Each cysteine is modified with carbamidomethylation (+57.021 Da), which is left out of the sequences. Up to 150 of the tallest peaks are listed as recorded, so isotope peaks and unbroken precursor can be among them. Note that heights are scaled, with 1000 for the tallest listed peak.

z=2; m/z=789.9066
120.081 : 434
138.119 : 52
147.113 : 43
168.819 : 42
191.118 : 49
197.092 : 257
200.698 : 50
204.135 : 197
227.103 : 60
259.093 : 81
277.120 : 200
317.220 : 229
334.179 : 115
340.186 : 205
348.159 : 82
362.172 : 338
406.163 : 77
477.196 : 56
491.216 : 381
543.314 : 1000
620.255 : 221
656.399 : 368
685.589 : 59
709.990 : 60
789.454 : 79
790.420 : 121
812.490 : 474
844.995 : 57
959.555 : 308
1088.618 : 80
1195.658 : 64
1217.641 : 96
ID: [Acetyl]-TAFEEFGVLPELGK - very high, 99%
PTMs: acetylation on the N-terminus | Elemental formula: C74H111N15O23 | Theoretical neutral mass: 1577.7977 Da | Intensity explained: 88% | Bond coverage: 9 of 13 | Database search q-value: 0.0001 | Precursor neutral mass: 1577.799 Da
Interpreted peaks: 120.081 [immonium F], 147.113 [y1], 197.092 [b2-H2O], 204.135 [y2], 227.103 [internal-PE], 259.093 [internal-EE], 277.120 [internal-FE], 317.220 [y3], 334.179 [a3], 340.186 [internal-LPE], 348.159 [internal-AFE], 362.172 [b3], 406.163 [internal-FEE], 477.196 [internal-AFEE], 491.216 [b4], 543.314 [y5], 620.255 [b5], 656.399 [y6], 812.490 [y8], 959.555 [y9], 1217.641 [y11]

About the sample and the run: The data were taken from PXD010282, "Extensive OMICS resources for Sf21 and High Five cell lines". The study covers Spodoptera frugiperda and Trichoplusia ni. The sample: strain: High Five; material: cells; extract: tryptic peptides, high pH reversed-phase prefractionated; method: MaxQuant Andromeda peak list, HCD FTMS. enzyme=trypsin. Where isotope peaks gave a fragment's charge, it was converted to its singly charged m/z.